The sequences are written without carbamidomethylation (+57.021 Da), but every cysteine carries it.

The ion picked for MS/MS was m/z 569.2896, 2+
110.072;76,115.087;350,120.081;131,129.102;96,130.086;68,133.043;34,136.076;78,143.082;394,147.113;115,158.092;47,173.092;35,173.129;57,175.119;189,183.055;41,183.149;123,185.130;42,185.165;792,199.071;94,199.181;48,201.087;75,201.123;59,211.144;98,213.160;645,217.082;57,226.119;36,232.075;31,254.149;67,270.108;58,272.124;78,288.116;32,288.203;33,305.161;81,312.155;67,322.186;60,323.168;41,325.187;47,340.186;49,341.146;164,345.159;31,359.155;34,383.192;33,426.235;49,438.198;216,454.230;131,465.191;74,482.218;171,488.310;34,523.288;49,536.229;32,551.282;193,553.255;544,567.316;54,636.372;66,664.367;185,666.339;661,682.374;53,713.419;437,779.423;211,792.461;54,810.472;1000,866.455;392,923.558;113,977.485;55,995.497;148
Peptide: AAESLLACFR [0.99]
PTMs: only the fixed ones
Elemental formula: C49H80N14O15S
Calculated mass: 1136.5648 Da
Precursor error: -0.2 ppm
Share of listed intensity explained: 48%
Backbone bonds with an ion: 8 of 9
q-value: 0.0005
Protein's organism: Spodoptera frugiperda
Precursor neutral mass: 1136.565 Da
Fragment matches: [(175.119, "y1"), (322.186, "y2"), (482.218, "y3"), (553.255, "y4"), (666.339, "y5"), (779.423, "y6"), (866.455, "y7"), (995.497, "y8"), (143.082, "b2"), (272.124, "b3"), (359.155, "b4"), (158.092, "y1-NH3"), (305.161, "y2-NH3"), (465.191, "y3-NH3"), (536.229, "y4-NH3"), (977.485, "y8-H2O"), (341.146, "b4-H2O"), (454.230, "b5-H2O"), (567.316, "b6-H2O"), (115.087, "a2"), (173.092, "internal-AE-CO"), (173.129, "internal-SL-CO"), (185.130, "internal-LA"), (199.071, "internal-ES-H2O"), (201.087, "internal-AE"), (201.123, "internal-SL"), (217.082, "internal-ES"), (232.075, "internal-AC"), (270.108, "internal-AES-H2O"), (288.116, "internal-AES"), (345.159, "internal-LAC"), (120.081, "immonium F"), (133.043, "immonium C(cam)")]

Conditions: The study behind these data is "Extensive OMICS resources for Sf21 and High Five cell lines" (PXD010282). The study covers Spodoptera frugiperda and Trichoplusia ni. Experimental condition: strain: Sf21; material: cells; extract: tryptic peptides, high pH reversed-phase prefractionated; method: MaxQuant Andromeda peak list, HCD FTMS. Protein cleavage by trypsin. Fragments with a clear isotope pattern were recalculated as singly charged ions.